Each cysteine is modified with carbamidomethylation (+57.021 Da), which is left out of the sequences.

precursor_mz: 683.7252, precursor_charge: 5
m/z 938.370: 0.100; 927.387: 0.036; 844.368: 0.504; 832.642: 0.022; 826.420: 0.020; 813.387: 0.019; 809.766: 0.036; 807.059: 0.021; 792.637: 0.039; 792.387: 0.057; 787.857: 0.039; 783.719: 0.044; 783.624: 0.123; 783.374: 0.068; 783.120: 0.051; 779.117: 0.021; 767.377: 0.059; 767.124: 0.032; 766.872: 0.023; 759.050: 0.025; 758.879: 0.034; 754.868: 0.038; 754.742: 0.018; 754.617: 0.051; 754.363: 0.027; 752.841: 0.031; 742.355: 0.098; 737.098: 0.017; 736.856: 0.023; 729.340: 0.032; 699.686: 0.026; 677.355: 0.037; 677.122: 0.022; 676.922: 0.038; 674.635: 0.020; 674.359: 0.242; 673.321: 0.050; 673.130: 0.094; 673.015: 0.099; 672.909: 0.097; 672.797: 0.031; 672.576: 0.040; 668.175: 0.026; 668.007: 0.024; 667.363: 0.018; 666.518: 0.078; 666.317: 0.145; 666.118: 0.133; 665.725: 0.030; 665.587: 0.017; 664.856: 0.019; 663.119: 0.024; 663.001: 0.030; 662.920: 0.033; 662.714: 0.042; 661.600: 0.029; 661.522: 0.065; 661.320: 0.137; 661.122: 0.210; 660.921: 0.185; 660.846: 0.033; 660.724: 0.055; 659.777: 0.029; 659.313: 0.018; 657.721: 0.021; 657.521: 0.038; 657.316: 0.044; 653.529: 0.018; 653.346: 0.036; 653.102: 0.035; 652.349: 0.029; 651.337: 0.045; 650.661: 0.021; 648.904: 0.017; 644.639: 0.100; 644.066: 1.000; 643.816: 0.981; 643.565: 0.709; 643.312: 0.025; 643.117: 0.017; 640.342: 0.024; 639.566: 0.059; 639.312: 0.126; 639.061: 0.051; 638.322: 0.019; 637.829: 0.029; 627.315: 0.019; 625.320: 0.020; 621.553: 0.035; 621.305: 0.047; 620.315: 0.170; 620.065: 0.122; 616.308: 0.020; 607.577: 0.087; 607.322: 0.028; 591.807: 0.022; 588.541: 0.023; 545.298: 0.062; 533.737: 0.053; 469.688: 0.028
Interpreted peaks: 938.370 y8; 469.688 y8++; 533.737 y9++; 659.777 y11++; 787.857 y14++; 644.639 y18+++; 660.724 y31^5; 729.340 b7; 844.368 b8; 742.355 b14++; 813.387 b16++; 699.686 b21+++; 783.719 b23+++; 826.420 b24+++; 627.315 b12-H2O++; 660.921 y31^5 isotope; 661.122 y31^5 2nd isotope; 661.320 y31^5 3rd isotope
Possible identities:
  DGLDAKEDARLSPDAASKAGKHDKPSKCDTCA - fairly confident
Modifications: only the fixed ones
Chemical formula: C138H228N44O53S2
Calculated monoisotopic mass: 3413.5940 Da
Error: -1.3 ppm
Bond coverage: 9 of 31
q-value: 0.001
Taxon: Chlamydomonas reinhardtii
Precursor neutral mass: 3413.590 Da
Order not shown by the fragments: G2-E7, A9-D14, S17-K18, A19-K21, H22-D23, P25-A32

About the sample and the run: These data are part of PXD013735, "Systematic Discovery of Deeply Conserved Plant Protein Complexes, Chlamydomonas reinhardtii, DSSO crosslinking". Sample: Chlamydomonas reinhardtii. Sample conditions: run type: fraction series; strain: UTEX 90; material: whole-cell native extract; treatment: DSSO crosslinking (0.5 mM, 1 hour); extract: size exclusion chromatography fraction of native extract; fraction: SEC fraction 15. Proteins were digested with chymotrypsin. MS/MS on Orbitrap Fusion Lumos, fragmentation by CID.